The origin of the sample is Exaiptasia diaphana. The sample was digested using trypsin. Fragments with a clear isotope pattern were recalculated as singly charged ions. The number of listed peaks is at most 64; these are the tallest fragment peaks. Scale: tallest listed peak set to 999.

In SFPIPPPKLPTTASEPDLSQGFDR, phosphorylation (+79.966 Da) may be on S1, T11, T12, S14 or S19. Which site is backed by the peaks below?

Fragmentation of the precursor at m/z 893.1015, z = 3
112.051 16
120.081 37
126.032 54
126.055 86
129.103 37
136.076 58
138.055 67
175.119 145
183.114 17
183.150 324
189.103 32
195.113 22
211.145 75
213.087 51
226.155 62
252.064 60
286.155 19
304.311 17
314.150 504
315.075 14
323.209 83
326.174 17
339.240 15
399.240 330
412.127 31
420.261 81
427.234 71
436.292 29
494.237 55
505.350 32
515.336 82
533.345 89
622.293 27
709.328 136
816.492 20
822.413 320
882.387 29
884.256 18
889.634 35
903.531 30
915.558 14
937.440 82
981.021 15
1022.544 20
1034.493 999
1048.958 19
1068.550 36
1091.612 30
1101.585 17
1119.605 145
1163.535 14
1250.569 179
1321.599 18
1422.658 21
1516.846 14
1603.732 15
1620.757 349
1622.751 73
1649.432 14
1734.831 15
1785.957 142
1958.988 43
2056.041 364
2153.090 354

The assignment to S1 agrees with y15 at 1620.757, y18 at 1958.988 and y20 at 2153.090, while the assignment to T11 does not. On the basis of y15 at 1620.757, y18 at 1958.988 and y20 at 2153.090, the site that fits is S1, not T12. Evidence: y11 at 1250.569, y15 at 1620.757 and y20 at 2153.090. Fits S1. Does not fit S14. Result: site S1, S(+79.97)FPIPPPKLPTTASEPDLSQGFDR.

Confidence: firm
Assigned peaks:
175.119 → y1 +R
494.237 → y4 +GFD
622.293 → y5 +Q
709.328 → y6 +S
822.413 → y7 +L
937.440 → y8 +D
1034.493 → y9 +P
1163.535 → y10 +E
1250.569 → y11 +S
1321.599 → y12 +A
1422.658 → y13 +T
1620.757 → y15 +PT
1958.988 → y18 +PKL
2153.090 → y20 +PP
315.075 → b2 +S(+79.97)F
412.127 → b3 +P
1603.732 → y15-NH3
314.150 → b3-H3PO4
427.234 → b4-H3PO4
183.150 → int(PI-CO)
195.113 → int(PP)
211.145 → int(PI)
213.087 → int(PD)
226.155 → int(PK)
323.209 → int(PPK)
326.174 → int(PDL)
339.240 → int(PKL)
420.261 → int(PPPK)
436.292 → int(PPKL)
533.345 → int(PPPKL)
120.081 → imm. F